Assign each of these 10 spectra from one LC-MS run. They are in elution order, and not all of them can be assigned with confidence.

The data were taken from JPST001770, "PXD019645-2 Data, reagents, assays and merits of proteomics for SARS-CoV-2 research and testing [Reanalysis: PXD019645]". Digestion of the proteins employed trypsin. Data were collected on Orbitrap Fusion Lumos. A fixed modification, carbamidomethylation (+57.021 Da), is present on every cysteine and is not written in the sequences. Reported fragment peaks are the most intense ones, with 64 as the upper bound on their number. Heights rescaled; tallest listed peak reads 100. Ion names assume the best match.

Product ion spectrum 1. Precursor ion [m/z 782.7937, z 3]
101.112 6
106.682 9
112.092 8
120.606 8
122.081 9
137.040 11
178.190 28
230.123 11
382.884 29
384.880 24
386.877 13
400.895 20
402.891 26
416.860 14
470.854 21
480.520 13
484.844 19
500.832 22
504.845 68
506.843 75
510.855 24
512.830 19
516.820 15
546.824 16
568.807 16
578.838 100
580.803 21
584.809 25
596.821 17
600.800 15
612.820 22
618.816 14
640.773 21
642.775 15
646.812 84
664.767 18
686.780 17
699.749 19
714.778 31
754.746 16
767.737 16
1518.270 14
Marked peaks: no assignments
Leading candidate: unassigned
Measured neutral mass: 2345.359 Da

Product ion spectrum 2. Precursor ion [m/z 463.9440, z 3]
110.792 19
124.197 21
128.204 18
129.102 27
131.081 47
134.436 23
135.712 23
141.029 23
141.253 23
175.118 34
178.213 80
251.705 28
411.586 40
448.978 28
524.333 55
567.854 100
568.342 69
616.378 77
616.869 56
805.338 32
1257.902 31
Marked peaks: no assignments
Leading candidate: no confident match
Measured neutral mass: 1388.810 Da

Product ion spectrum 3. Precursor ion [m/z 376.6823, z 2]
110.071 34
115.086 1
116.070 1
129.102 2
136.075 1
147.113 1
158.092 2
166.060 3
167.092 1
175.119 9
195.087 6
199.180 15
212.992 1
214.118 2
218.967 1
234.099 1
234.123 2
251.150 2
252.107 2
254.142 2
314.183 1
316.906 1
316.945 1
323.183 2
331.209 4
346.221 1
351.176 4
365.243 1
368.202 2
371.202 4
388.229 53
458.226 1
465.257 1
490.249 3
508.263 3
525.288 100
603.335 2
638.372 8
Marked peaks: no assignments
Leading candidate: not identified
Measured neutral mass: 751.350 Da

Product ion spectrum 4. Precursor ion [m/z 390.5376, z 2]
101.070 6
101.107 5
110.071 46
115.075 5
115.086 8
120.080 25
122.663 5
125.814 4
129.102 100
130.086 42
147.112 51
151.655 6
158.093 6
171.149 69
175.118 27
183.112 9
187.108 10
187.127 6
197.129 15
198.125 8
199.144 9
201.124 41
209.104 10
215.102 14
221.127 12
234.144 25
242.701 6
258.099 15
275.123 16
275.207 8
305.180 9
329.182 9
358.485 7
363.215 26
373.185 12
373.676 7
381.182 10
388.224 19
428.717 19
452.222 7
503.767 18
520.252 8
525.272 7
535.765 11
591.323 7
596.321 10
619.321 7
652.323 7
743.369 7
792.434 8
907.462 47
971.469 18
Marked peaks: no assignments
Leading candidate: no peptide assigned
Measured neutral mass: 779.061 Da

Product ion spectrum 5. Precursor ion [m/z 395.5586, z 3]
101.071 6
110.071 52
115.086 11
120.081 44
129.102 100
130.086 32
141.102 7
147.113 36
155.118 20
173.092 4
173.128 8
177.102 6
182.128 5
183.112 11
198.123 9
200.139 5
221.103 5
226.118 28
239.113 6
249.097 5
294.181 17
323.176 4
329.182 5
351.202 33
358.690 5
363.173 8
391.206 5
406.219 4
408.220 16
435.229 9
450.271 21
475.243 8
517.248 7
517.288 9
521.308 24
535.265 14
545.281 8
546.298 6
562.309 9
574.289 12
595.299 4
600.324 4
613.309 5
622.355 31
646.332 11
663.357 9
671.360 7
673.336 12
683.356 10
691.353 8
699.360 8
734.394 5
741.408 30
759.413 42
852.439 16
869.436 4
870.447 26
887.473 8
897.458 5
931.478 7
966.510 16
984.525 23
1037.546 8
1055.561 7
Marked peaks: no assignments
Leading candidate: unknown
Measured neutral mass: 1183.654 Da
Several fragments fit a peptide of similar m/z: KAPQHTAVGFK [z=3] - y1 147.113, b2 200.139, y2 294.181, y3 351.202, y4 450.271, y5 521.308, b5 562.309, y6 622.355, b6 663.357, b7 734.394, y7 759.413, y8 887.473, y9 984.525, b10 1037.546, y10 1055.561

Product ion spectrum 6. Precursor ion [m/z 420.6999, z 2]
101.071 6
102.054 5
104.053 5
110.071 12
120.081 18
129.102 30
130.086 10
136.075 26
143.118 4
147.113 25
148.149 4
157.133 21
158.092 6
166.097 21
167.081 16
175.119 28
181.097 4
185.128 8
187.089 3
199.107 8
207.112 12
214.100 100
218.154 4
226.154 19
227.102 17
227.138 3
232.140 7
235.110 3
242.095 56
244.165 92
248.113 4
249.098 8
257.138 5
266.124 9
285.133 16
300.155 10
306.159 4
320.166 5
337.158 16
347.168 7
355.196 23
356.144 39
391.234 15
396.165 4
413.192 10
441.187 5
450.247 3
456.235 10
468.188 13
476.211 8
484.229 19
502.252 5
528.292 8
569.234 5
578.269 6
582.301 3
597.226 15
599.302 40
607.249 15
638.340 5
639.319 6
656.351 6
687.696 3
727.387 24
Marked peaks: no assignments
Leading candidate: none found
Measured neutral mass: 839.385 Da
Several fragments fit a peptide of similar m/z: LAQHFPK [z=2] - y1 147.113, b2 185.128, y2 244.165, y3 391.234, b4 450.247, y4 528.292, y5 656.351, y6 727.387

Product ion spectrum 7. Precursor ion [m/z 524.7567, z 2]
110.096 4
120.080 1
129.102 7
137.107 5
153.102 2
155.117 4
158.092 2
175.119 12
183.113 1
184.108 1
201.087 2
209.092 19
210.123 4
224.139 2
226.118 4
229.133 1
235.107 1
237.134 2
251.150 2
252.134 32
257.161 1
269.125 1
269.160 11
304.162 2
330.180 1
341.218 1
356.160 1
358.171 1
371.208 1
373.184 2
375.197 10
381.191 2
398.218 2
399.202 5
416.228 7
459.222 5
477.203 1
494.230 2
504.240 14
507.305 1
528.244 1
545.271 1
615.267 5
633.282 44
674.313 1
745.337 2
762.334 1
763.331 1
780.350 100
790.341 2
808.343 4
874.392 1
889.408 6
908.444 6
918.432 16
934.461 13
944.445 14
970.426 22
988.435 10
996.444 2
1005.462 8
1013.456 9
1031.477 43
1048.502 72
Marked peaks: no assignments
Leading candidate: no reliable match
Measured neutral mass: 1047.499 Da

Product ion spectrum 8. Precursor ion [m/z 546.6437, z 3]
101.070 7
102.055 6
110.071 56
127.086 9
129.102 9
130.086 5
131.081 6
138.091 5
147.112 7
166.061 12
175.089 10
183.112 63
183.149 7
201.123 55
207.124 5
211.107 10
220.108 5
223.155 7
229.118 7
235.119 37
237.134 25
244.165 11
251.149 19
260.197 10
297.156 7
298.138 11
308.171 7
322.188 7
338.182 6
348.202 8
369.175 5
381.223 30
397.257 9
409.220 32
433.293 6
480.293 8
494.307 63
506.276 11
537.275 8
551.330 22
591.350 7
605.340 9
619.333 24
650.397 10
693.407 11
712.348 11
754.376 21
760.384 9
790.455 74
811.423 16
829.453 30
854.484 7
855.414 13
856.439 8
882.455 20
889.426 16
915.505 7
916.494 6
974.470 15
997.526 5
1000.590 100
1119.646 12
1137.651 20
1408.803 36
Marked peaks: no assignments
Leading candidate: no reliable match
Measured neutral mass: 1636.909 Da

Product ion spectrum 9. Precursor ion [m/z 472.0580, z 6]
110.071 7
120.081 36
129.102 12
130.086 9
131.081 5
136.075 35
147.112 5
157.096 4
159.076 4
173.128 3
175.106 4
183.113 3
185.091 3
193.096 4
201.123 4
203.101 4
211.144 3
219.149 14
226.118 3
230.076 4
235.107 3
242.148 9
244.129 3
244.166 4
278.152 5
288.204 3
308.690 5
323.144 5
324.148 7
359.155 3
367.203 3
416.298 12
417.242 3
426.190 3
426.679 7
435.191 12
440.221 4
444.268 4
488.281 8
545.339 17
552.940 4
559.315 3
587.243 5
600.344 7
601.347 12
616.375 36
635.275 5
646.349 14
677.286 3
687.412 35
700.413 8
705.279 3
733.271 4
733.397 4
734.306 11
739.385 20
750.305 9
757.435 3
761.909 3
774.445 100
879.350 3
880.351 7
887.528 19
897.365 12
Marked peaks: no assignments
Leading candidate: none found
Measured neutral mass: 2826.304 Da

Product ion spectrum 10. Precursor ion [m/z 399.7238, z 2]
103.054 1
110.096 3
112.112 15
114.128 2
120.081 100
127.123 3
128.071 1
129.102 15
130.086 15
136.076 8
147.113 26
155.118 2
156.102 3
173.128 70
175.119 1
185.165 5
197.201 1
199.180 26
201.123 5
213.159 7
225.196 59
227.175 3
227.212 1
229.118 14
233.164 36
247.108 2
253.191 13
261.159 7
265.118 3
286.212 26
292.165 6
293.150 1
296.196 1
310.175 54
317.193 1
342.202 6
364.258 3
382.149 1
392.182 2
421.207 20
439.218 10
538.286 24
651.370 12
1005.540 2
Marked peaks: no assignments
Leading candidate: unknown
Measured neutral mass: 797.433 Da